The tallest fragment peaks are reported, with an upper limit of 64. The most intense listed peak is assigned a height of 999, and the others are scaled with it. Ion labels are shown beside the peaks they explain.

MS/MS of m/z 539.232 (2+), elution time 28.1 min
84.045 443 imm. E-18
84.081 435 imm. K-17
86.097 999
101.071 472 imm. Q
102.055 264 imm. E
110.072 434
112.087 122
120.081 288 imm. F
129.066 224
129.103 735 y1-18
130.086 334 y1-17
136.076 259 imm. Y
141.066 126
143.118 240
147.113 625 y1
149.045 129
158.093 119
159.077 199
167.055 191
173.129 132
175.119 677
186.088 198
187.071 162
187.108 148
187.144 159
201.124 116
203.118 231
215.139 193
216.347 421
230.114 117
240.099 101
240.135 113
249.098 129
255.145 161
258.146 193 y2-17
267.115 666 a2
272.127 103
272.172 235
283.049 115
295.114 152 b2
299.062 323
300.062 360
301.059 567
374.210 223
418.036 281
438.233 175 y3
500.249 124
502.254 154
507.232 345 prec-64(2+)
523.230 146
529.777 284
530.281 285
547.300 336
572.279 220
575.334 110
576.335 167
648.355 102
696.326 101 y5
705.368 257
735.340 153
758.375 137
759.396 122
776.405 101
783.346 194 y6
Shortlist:
1. M(ox)FSEEYQK [99%]
PTMs: oxidation on M1
Chemical formula: C47H68N10O17S
Explained intensity: 35%
Bond coverage: 4 of 7
Source protein: Beta-glucuronidase (Gusb, P12265)
Location: 552-559
Observed mass: 1076.449 Da

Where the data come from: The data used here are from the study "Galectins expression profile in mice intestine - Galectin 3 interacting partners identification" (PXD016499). organism=Mus musculus. Recorded for this sample: strain: C57BL/6; material: jejunum enterocytes. For digestion, trypsin was used. MS/MS fragmentation: HCD.